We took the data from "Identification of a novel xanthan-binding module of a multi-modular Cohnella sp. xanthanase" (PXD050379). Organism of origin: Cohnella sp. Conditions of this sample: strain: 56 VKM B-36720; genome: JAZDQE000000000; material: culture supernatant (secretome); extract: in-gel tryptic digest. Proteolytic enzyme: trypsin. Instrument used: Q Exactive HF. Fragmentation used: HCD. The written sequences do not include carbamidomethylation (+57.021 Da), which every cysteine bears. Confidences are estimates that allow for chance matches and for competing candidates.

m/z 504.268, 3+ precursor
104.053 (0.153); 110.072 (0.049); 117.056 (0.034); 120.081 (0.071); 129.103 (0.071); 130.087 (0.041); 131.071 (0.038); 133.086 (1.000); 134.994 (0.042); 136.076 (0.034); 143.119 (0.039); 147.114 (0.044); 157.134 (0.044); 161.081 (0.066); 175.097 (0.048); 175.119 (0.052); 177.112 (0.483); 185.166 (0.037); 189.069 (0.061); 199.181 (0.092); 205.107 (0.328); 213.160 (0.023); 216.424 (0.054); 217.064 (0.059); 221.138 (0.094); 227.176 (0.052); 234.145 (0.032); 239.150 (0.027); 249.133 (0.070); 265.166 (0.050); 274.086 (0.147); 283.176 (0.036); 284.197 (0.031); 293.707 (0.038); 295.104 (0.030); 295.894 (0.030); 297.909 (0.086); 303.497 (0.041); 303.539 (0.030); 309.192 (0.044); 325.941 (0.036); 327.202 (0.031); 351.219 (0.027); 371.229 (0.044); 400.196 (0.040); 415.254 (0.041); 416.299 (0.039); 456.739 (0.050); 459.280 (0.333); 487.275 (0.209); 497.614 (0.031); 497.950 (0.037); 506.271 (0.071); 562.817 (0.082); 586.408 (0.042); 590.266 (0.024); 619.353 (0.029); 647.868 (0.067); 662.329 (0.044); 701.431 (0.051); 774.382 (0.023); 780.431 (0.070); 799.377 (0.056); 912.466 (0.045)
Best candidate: [Formyl]-GMGLIVLHSGHFSK
Est. probability: 85%
Competing matches: anything else (15%)
Chemical formula: C68H107N19O18S | Calculated mass: 1509.7762 Da | Explained intensity: 23% | Bonds covered: 9 of 13 | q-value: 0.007 | Order not fixed by the main ion series: G1-M2, S9-F12
What each peak is: 104.05 [immonium M] | 110.07 [immonium H] | 120.08 [immonium F] | 129.10 [y1-H2O] | 130.09 [y1-NH3] | 147.11 [y1] | 189.07 [a2] | 217.06 [b2] | 234.15 [y2] | 274.09 [b3] | 284.20 [GLI internal] | 400.20 [y7²⁺] | 456.74 [y8²⁺] | 506.27 [y9²⁺] | 562.82 [y10²⁺] | 619.35 [y11²⁺] | 647.87 [y12²⁺] | 662.33 [y6] | 799.38 [y7] | 912.47 [y8]